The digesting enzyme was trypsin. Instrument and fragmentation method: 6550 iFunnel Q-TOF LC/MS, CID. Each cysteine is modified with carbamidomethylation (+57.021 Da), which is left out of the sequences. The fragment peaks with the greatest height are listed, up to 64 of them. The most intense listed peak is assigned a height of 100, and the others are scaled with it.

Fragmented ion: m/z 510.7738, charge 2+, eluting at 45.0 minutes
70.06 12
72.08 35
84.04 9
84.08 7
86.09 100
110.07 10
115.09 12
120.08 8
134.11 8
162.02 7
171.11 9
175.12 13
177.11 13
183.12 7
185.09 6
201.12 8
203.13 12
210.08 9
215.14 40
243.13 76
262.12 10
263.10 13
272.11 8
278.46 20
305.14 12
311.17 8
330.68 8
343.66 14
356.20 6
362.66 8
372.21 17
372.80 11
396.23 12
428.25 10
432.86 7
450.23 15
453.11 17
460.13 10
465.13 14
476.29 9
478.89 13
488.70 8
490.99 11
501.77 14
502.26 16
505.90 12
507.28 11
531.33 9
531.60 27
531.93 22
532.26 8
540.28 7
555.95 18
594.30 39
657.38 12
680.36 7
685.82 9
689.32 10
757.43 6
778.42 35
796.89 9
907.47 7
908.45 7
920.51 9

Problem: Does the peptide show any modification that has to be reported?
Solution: Negative.

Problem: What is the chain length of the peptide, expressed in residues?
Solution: The peptide has 10 residues.

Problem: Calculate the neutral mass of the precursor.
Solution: 1019.533 Da, obtained as 2 × (m/z − 1.00728).

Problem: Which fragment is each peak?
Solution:
175.12,y1
507.28,y5
594.30,y6
778.42,y8
907.47,y9
243.13,b2
215.14,a2
501.77,p-H2O^2
502.26,p-NH3^2
262.12,internal-GGF
86.09,immonium L/I

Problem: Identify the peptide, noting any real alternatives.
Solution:
* LEALSAGGFR, strong, 90%

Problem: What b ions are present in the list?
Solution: b2.